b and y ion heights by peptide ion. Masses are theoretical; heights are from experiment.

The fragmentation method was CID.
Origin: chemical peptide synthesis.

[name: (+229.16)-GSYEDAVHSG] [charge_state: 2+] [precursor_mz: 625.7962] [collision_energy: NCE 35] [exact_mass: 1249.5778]
Mass & norm. int. & ion \\
300.130 & 22 & y3 \\
399.199 & 2 & y4 \\
470.236 & 11 & y5 \\
544.764 & 100 & b8²⁺ \\
585.263 & 4 & y6 \\
588.280 & 62 & b9²⁺ \\
666.330 & 5 & b4 \\
781.357 & 27 & b5 \\
852.394 & 18 & b6 \\
951.462 & 93 & b7 \\

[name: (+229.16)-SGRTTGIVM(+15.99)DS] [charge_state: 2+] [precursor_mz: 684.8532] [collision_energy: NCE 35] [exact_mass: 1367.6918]
Mass & norm. int. & ion \\
368.112 & 2 & y3 \\
395.224 & 2 & b6²⁺ \\
451.766 & 7 & b7²⁺ \\
467.181 & 2 & y4 \\
501.301 & 17 & b8²⁺ \\
530.325 & 2 & b3 \\
574.818 & 12 & b9²⁺ \\
631.372 & 8 & b4 \\
632.332 & 100 & b10²⁺ \\
732.420 & 1 & b5 \\
789.442 & 1 & b6 \\
902.526 & 7 & b7 \\
1001.594 & 8 & b8 \\
1148.630 & 2 & b9 \\

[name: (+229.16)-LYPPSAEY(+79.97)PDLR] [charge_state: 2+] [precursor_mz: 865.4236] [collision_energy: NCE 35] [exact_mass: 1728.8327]
Mass & norm. int. & ion \\
288.203 & 39 & y2 \\
343.254 & 39 & b1 \\
403.230 & 1 & y3 \\
472.200 & 5 & y7²⁺ \\
500.283 & 5 & y4 \\
506.318 & 93 & b2 \\
564.242 & 2 & y9²⁺ \\
603.370 & 6 & b3 \\
612.768 & 6 & y10²⁺ \\
694.300 & 2 & y11²⁺ \\
700.423 & 7 & b4 \\
743.312 & 17 & y5 \\
787.455 & 11 & b5 \\
858.492 & 3 & b6 \\
872.355 & 1 & y6 \\
943.392 & 9 & y7 \\
987.535 & 15 & b7 \\
1030.424 & 29 & y8 \\
1127.477 & 20 & y9 \\
1224.530 & 100 & y10 \\
1230.565 & 13 & b8 \\
1387.593 & 16 & y11 \\
1442.644 & 51 & b10 \\
1555.728 & 7 & b11 \\

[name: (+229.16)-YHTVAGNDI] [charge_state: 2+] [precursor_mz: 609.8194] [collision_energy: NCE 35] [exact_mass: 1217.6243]
Mass & norm. int. & ion \\
247.129 & 5 & y2 \\
361.172 & 4 & y3 \\
365.708 & 6 & b4²⁺ \\
393.234 & 4 & b1 \\
401.226 & 20 & b5²⁺ \\
418.193 & 9 & y4 \\
429.737 & 9 & b6²⁺ \\
486.759 & 59 & b7²⁺ \\
489.230 & 31 & y5 \\
530.292 & 23 & b2 \\
544.272 & 100 & b8²⁺ \\
588.299 & 27 & y6 \\
631.340 & 11 & b3 \\
689.346 & 5 & y7 \\
730.409 & 61 & b4 \\
801.446 & 38 & b5 \\
826.405 & 2 & y8 \\
858.467 & 11 & b6 \\
972.510 & 4 & b7 \\

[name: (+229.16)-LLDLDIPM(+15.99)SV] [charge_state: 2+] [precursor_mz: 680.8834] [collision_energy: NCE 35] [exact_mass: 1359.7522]
Mass & norm. int. & ion \\
449.206 & 64 & y4 \\
562.291 & 2 & y5 \\
571.365 & 1 & b3 \\
799.476 & 3 & b5 \\
912.560 & 100 & b6 \\
1156.649 & 3 & b8 \\

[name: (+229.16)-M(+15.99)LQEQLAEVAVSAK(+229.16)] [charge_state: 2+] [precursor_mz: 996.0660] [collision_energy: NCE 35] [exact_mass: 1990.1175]
Mass & norm. int. & ion \\
376.276 & 50 & y1 \\
377.206 & 19 & b1 \\
447.313 & 28 & y2 \\
490.290 & 9 & b2 \\
534.345 & 100 & y3 \\
618.348 & 12 & b3 \\
633.413 & 42 & y4 \\
687.396 & 1 & y11²⁺ \\
704.450 & 84 & y5 \\
747.391 & 21 & b4 \\
803.519 & 53 & y6 \\
875.449 & 30 & b5 \\
932.561 & 44 & y7 \\
988.534 & 6 & b6 \\
1003.599 & 44 & y8 \\
1059.571 & 27 & b7 \\
1116.683 & 37 & y9 \\
1188.613 & 39 & b8 \\
1244.741 & 32 & y10 \\
1287.682 & 44 & b9 \\
1358.719 & 31 & b10 \\
1373.784 & 30 & y11 \\
1457.787 & 45 & b11 \\
1501.842 & 21 & y12 \\
1544.819 & 10 & b12 \\
1614.926 & 33 & y13 \\
1615.856 & 22 & b13 \\

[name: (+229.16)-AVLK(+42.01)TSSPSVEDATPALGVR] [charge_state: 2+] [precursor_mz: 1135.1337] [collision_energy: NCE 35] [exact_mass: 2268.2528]
Mass & norm. int. & ion \\
400.276 & 27 & b2 \\
513.360 & 22 & b3 \\
514.772 & 4 & y10²⁺ \\
515.330 & 1 & y5 \\
607.822 & 1 & y12²⁺ \\
612.383 & 20 & y6 \\
683.465 & 37 & b4 \\
713.430 & 1 & y7 \\
784.513 & 81 & b5 \\
871.545 & 29 & b6 \\
899.495 & 20 & y9 \\
913.491 & 4 & b16²⁺ \\
958.577 & 43 & b7 \\
1028.537 & 10 & y10 \\
1214.638 & 10 & y12 \\
1241.730 & 8 & b10 \\
1311.690 & 78 & y13 \\
1370.773 & 8 & b11 \\
1398.722 & 35 & y14 \\
1485.754 & 100 & y15 \\
1556.837 & 10 & b13 \\
1586.802 & 43 & y16 \\
1657.885 & 12 & b14 \\
1756.908 & 14 & y17 \\
1825.974 & 3 & b16 \\
1869.992 & 12 & y18 \\
1969.060 & 8 & y19 \\

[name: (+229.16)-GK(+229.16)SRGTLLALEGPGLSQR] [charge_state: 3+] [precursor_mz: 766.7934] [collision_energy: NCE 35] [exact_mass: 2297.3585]
Mass & norm. int. & ion \\
303.178 & 1 & y2 \\
322.728 & 1 & b2²⁺ \\
390.210 & 2 & y3 \\
422.220 & 1 & y8²⁺ \\
444.295 & 7 & b4²⁺ \\
472.806 & 2 & b5²⁺ \\
503.294 & 2 & y4 \\
514.280 & 14 & y10²⁺ \\
523.330 & 3 & b6²⁺ \\
560.315 & 2 & y5 \\
579.872 & 8 & b7²⁺ \\
636.414 & 16 & b8²⁺ \\
657.368 & 17 & y6 \\
671.932 & 41 & b9²⁺ \\
706.399 & 2 & y14²⁺ \\
714.389 & 91 & y7 \\
728.474 & 34 & b10²⁺ \\
731.482 & 1 & b3 \\
784.449 & 16 & y15²⁺ \\
792.995 & 100 & b11²⁺ \\
821.506 & 31 & b12²⁺ \\
827.965 & 2 & y16²⁺ \\
843.432 & 17 & y8 \\
870.033 & 2 & b13²⁺ \\
898.543 & 30 & b14²⁺ \\
955.085 & 18 & b15²⁺ \\
956.516 & 12 & y9 \\
998.601 & 7 & b16²⁺ \\
1006.594 & 2 & y17²⁺ \\
1027.553 & 15 & y10 \\
1045.652 & 2 & b6 \\
1062.631 & 44 & b17²⁺ \\
1140.637 & 8 & y11 \\
1253.721 & 4 & y12 \\
1271.820 & 1 & b8 \\
1342.857 & 2 & b9 \\
1354.769 & 1 & y13 \\
1411.790 & 5 & y14 \\
1584.984 & 1 & b11 \\

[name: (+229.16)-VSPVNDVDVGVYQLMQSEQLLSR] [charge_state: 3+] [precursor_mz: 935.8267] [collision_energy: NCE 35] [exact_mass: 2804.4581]
Mass & norm. int. & ion \\
262.151 & 11 & y2 \\
329.239 & 11 & b1 \\
375.235 & 44 & y3 \\
416.271 & 15 & b2 \\
488.319 & 52 & y4 \\
513.323 & 22 & b3 \\
546.279 & 11 & y9²⁺ \\
602.821 & 7 & y10²⁺ \\
612.392 & 22 & b4 \\
616.378 & 41 & y5 \\
666.851 & 11 & y11²⁺ \\
726.435 & 15 & b5 \\
745.420 & 74 & y6 \\
797.917 & 11 & y13²⁺ \\
826.427 & 22 & y14²⁺ \\
832.452 & 85 & y7 \\
841.462 & 41 & b6 \\
875.961 & 15 & y15²⁺ \\
940.530 & 41 & b7 \\
960.511 & 48 & y8 \\
983.009 & 4 & y17²⁺ \\
1040.523 & 7 & y18²⁺ \\
1055.557 & 26 & b8 \\
1091.551 & 56 & y9 \\
1097.544 & 19 & y19²⁺ \\
1154.625 & 100 & b9 \\
1195.605 & 7 & y21²⁺ \\
1204.635 & 30 & y10 \\
1211.647 & 22 & b10 \\
1239.121 & 4 & y22²⁺ \\
1310.715 & 67 & b11 \\
1332.694 & 26 & y11 \\
1473.779 & 30 & b12 \\
1495.757 & 22 & y12 \\
1601.837 & 11 & b13 \\
1651.847 & 7 & y14 \\
1714.921 & 37 & b14 \\
1845.962 & 7 & b15 \\

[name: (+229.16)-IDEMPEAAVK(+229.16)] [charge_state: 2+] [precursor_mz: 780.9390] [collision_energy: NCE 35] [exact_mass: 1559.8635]
Mass & norm. int. & ion \\
343.254 & 13 & b1 \\
376.276 & 48 & y1 \\
458.281 & 53 & b2 \\
475.344 & 15 & y2 \\
546.381 & 18 & y3 \\
587.324 & 51 & b3 \\
617.418 & 30 & y4 \\
718.364 & 66 & b4 \\
746.461 & 5 & y5 \\
815.417 & 3 & b5 \\
843.514 & 100 & y6 \\
944.460 & 21 & b6 \\
974.554 & 34 & y7 \\
1015.497 & 18 & b7 \\
1086.534 & 25 & b8 \\
1103.597 & 37 & y8 \\
1185.602 & 25 & b9 \\
1218.624 & 26 & y9 \\

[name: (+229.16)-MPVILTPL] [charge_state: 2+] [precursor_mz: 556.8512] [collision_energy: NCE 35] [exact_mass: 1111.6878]
Mass & norm. int. & ion \\
229.155 & 57 & y2 \\
330.202 & 10 & y3 \\
361.211 & 4 & b1 \\
443.286 & 20 & y4 \\
458.263 & 4 & b2 \\
670.416 & 6 & b4 \\
783.500 & 12 & b5 \\
884.548 & 100 & b6 \\